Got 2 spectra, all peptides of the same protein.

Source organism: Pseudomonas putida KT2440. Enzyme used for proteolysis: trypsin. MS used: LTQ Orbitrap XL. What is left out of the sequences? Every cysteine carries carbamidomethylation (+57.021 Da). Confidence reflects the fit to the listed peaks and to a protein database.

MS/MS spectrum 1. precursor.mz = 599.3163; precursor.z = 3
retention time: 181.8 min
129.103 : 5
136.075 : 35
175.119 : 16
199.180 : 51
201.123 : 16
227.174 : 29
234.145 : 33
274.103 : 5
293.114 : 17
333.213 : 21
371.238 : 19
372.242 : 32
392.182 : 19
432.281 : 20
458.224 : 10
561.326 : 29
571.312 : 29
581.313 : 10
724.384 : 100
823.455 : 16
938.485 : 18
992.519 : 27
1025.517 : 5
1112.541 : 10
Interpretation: ILASGELSSDVYEVVSK [secure, 99%]
Identified fragments: y6 = 724.384, a2 = 199.180, immonium Y = 136.075, y2 = 234.145, y5 = 561.326, b2 = 227.174, b6 = 571.312, y3 = 333.213, y4 = 432.281, internal VYE = 392.182, y8 = 938.485, internal YE = 293.114, internal LS = 201.123, y7 = 823.455, y10 = 1112.541, y9 = 1025.517, internal SGE = 274.103, y1-H2O = 129.103

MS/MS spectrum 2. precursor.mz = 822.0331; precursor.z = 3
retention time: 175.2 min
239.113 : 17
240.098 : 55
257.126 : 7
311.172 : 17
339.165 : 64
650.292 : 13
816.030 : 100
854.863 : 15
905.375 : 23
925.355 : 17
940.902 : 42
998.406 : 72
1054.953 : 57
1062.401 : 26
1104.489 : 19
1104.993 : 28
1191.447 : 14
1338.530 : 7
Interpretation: QQVLDATLEQFEHCDNMTER [secure, 99%]
Identified fragments: prec-H2O+++ = 816.030, y16++ = 998.406, b3-NH3 = 339.165, y17++ = 1054.953, b2-NH3 = 240.098, y15++ = 940.902, y18++ M+1 = 1104.993, y8 = 1062.401, y14++ = 905.375, y18++ = 1104.489, b2-H2O = 239.113, y7 = 925.355, y13++ = 854.863, y9 = 1191.447, y5 = 650.292, y10 = 1338.530, b2 = 257.126

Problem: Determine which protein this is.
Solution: Aminopeptidase N (pepN, Q88LB8).

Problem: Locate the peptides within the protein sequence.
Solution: QQVLDATLEQFEHCDNMTER (708-727), ILASGELSSDVYEVVSK (866-882).

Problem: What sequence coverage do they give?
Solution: Sequence coverage: 37/885 residues, 4%.